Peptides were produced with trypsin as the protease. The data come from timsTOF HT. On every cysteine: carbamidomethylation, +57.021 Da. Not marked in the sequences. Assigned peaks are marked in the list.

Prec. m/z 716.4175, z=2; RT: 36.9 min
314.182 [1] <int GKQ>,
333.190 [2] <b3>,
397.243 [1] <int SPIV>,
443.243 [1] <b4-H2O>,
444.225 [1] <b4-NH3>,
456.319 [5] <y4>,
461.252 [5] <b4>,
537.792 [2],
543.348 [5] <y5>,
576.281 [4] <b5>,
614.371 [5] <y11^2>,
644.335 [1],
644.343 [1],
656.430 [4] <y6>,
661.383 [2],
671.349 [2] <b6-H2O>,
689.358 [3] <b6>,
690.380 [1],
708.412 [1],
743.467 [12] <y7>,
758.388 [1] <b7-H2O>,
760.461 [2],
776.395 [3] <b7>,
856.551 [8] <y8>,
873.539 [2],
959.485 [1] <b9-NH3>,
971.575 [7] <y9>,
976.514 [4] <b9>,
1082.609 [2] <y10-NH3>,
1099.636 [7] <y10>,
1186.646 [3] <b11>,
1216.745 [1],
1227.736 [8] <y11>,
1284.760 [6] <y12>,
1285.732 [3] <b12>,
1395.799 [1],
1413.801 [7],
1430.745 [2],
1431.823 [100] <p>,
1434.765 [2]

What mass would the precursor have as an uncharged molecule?
1430.820 Da, which is the difference m/z − 1.00728 multiplied by 2.

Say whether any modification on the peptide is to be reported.
Modifications to report: none.

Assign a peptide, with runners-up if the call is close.
FGKQDLSISPIVK
ID confidence: 0.99

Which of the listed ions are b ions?
b3, b4, b5, b6, b7, b9, b11 and b12.

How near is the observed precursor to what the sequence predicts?
+5.0 ppm, based on a calculated m/z of 716.4139.

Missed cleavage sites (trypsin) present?
1 in total, after K3.

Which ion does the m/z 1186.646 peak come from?
The ion at m/z 1186.646 is b11, corresponding to the first 11 residues (FGKQDLSISPI), charge 1+.